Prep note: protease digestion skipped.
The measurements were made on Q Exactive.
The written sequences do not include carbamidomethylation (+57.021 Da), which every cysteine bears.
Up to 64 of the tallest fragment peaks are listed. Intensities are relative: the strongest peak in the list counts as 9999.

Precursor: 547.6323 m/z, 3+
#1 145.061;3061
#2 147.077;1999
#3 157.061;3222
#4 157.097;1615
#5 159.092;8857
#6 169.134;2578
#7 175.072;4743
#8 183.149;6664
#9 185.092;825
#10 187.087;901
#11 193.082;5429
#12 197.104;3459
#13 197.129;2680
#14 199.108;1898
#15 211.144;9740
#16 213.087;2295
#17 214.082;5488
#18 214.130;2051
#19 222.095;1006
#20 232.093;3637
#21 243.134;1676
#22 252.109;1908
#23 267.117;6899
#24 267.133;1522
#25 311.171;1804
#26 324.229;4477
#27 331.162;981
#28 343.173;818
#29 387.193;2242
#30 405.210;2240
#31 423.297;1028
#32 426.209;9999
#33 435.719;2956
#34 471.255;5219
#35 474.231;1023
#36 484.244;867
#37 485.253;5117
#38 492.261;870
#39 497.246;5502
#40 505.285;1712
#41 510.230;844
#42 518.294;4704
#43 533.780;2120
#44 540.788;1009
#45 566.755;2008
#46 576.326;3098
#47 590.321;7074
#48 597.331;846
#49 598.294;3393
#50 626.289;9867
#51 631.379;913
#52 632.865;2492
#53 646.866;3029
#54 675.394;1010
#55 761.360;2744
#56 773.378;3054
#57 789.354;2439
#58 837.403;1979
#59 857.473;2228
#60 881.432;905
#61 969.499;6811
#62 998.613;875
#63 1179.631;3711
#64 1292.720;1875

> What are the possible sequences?
MYKVHNPVPLIVGSS, probability 99%

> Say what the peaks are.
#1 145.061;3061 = n/a
#2 147.077;1999 = n/a
#3 157.061;3222 = n/a
#4 157.097;1615 = n/a
#5 159.092;8857 = n/a
#6 169.134;2578 = n/a
#7 175.072;4743 = y2-18
#8 183.149;6664 = n/a
#9 185.092;825 = n/a
#10 187.087;901 = n/a
#11 193.082;5429 = y2
#12 197.104;3459 = n/a
#13 197.129;2680 = n/a
#14 199.108;1898 = n/a
#15 211.144;9740 = n/a
#16 213.087;2295 = n/a
#17 214.082;5488 = n/a
#18 214.130;2051 = n/a
#19 222.095;1006 = n/a
#20 232.093;3637 = y3-18
#21 243.134;1676 = n/a
#22 252.109;1908 = n/a
#23 267.117;6899 = a2
#24 267.133;1522 = n/a
#25 311.171;1804 = int NPV
#26 324.229;4477 = int PLI
#27 331.162;981 = y4-18
#28 343.173;818 = n/a
#29 387.193;2242 = b6^2
#30 405.210;2240 = n/a
#31 423.297;1028 = int VPLI
#32 426.209;9999 = n/a
#33 435.719;2956 = b7^2
#34 471.255;5219 = n/a
#35 474.231;1023 = n/a
#36 484.244;867 = n/a
#37 485.253;5117 = b8^2
#38 492.261;870 = n/a
#39 497.246;5502 = n/a
#40 505.285;1712 = n/a
#41 510.230;844 = n/a
#42 518.294;4704 = n/a
#43 533.780;2120 = b9^2
#44 540.788;1009 = n/a
#45 566.755;2008 = n/a
#46 576.326;3098 = n/a
#47 590.321;7074 = b10^2
#48 597.331;846 = n/a
#49 598.294;3393 = n/a
#50 626.289;9867 = n/a
#51 631.379;913 = n/a
#52 632.865;2492 = n/a
#53 646.866;3029 = b11^2
#54 675.394;1010 = n/a
#55 761.360;2744 = n/a
#56 773.378;3054 = b6
#57 789.354;2439 = n/a
#58 837.403;1979 = n/a
#59 857.473;2228 = n/a
#60 881.432;905 = n/a
#61 969.499;6811 = b8
#62 998.613;875 = n/a
#63 1179.631;3711 = b10
#64 1292.720;1875 = b11

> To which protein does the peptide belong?
Integrin alpha-X (Itgax, Q9QXH4, Mus musculus), residues 1108 to 1122.

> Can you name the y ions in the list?
y2.

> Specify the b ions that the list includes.
b6, b7, b8, b9, b10 and b11.